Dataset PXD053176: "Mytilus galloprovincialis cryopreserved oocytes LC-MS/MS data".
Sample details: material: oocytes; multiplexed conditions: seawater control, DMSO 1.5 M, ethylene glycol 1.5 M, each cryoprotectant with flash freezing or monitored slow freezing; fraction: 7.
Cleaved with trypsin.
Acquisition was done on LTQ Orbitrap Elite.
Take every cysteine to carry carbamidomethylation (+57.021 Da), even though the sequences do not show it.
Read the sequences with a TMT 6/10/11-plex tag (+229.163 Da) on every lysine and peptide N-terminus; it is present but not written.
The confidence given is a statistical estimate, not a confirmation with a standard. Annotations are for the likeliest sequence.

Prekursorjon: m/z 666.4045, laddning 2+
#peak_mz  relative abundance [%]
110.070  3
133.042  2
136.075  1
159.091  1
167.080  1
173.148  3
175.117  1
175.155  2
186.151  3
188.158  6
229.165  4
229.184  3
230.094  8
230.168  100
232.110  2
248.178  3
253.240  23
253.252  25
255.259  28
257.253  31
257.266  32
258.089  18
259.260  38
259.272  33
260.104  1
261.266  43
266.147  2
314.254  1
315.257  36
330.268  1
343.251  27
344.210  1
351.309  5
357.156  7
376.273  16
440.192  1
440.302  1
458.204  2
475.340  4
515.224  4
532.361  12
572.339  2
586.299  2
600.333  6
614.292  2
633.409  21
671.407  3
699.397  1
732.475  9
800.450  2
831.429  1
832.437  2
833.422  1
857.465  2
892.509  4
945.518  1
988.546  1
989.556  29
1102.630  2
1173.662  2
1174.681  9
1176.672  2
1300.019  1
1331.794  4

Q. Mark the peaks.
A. y1 +K = 376.273 | y2 +V = 475.340 | y3 +G = 532.361 | y4 +T = 633.409 | y5 +V = 732.475 | y6 +C = 892.509 | y7 +P = 989.556 | b1 +L = 343.251 | b2 +P = 440.302 | b3 +C = 600.333 | b4 +V = 699.397 | b5 +T = 800.450 | b6 +G = 857.465 | a1 = 315.257 | a3 = 572.339 | a4 = 671.407 | precursor = 1331.794 | internal-PCV = 357.156 | internal-PCVT = 458.204 | internal-PCVTG = 515.224 | internal-PCVTGV = 614.292 | Imm-C(cam) = 133.042 | whole tag = 230.168

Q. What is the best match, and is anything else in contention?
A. LPCVTGVK
Match confidence: 0.99

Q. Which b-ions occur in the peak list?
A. b1, b2, b3, b4, b5 and b6.

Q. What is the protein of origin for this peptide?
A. Alanine--glyoxylate aminotransferase (MGAL_10B003158, A0A8B6DK82), residues 348 to 355.

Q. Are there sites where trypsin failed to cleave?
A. No missed sites.

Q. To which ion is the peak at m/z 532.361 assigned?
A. That's y3 at m/z 532.361, in other words the last 3 residues (GVK), charge 1+.